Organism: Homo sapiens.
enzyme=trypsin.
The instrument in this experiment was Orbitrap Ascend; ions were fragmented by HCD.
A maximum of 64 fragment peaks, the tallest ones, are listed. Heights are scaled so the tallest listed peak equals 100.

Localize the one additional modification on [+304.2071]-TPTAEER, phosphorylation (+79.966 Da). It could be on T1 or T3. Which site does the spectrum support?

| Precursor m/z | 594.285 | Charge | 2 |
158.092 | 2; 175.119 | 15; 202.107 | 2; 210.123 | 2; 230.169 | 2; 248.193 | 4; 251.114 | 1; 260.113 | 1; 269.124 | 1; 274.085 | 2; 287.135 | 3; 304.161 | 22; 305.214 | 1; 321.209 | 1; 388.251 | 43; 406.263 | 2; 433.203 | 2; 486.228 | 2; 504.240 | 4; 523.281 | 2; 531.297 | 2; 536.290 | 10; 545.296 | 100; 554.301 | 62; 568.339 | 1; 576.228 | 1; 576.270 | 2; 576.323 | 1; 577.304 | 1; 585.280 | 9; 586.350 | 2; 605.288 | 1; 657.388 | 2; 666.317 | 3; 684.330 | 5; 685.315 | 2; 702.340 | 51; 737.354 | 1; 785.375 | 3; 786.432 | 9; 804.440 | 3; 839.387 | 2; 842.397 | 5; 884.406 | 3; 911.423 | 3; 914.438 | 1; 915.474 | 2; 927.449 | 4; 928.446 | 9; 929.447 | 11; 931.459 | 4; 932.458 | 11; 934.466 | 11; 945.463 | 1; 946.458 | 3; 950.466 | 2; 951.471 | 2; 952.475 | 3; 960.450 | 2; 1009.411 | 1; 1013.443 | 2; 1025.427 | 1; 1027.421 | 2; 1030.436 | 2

ion(s): y5 at 605.288 and y6 at 702.340 | fits: T1 | does not fit: T3. Position of the modification: T1. Written out: [+304.2071]-T[+79.9663]PTAEER.

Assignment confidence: 0.99
Fragment matches:
158.092 → y1-NH3
175.119 → y1
287.135 → y2-NH3
304.161 → y2
305.214 → whole tag
433.203 → y3
486.228 → b1
504.240 → y4
545.296 → precursor-H3PO4(2+)
585.280 → precursor-H2O(2+)
586.350 → b3-H3PO4
605.288 → y5
657.388 → b4-H3PO4
666.317 → b3-H2O
684.330 → b3
685.315 → y6-NH3
702.340 → y6
737.354 → b4-H2O
786.432 → b5-H3PO4
884.406 → b5
915.474 → b6-H3PO4
1013.443 → b6